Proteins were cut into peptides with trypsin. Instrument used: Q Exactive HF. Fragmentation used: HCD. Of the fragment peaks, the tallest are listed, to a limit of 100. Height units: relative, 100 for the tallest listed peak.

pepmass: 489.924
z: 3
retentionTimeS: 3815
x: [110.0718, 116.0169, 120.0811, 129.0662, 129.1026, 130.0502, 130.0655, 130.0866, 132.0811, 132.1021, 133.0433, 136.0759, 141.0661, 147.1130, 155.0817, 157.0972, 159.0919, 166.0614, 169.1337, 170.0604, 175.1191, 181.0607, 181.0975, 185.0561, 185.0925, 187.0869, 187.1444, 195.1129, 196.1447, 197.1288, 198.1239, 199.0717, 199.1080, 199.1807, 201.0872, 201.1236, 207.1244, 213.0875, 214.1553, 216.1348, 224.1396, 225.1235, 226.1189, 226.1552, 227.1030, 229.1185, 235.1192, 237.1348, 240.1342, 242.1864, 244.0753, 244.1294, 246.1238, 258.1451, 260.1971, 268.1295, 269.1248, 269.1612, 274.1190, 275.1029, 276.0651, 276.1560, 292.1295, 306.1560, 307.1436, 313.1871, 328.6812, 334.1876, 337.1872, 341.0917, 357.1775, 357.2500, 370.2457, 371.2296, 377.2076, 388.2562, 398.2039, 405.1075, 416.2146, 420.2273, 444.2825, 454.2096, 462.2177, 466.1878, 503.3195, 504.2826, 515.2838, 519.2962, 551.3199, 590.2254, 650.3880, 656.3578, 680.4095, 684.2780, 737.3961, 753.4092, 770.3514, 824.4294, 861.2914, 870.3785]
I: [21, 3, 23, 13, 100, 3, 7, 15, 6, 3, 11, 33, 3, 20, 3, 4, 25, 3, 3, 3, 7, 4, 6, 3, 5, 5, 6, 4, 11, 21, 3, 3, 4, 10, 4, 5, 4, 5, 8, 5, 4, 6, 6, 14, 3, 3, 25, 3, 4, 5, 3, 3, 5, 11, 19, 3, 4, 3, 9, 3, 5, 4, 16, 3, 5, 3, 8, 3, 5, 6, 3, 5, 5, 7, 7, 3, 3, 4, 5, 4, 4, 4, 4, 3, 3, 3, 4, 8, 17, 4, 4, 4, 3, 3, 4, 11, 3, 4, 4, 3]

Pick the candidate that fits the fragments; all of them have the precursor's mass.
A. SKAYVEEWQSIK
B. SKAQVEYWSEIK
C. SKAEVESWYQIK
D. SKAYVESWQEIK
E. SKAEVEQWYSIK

Selected: C, SKAEVESWYQIK. Matched b and y ions by option: 3 for A, 3 for B, 10 for C, 3 for D and 7 for E.

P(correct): 99%
Ions assigned: 129.1026 y1-H2O; 130.0866 y1-NH3; 136.0759 imm(Y); 147.1130 y1; 159.0919 imm(W); 198.1239 b2-H2O; 199.1080 b2-NH3; 216.1348 b2; 242.1864 y2-H2O; 258.1451 b5++; 260.1971 y2; 269.1612 b3-H2O; 357.1775 b7-H2O++; 370.2457 y3-H2O; 371.2296 y3-NH3; 388.2562 y3; 398.2039 b4-H2O; 416.2146 b4; 515.2838 b5; 551.3199 y4; 737.3961 y5; 824.4294 y6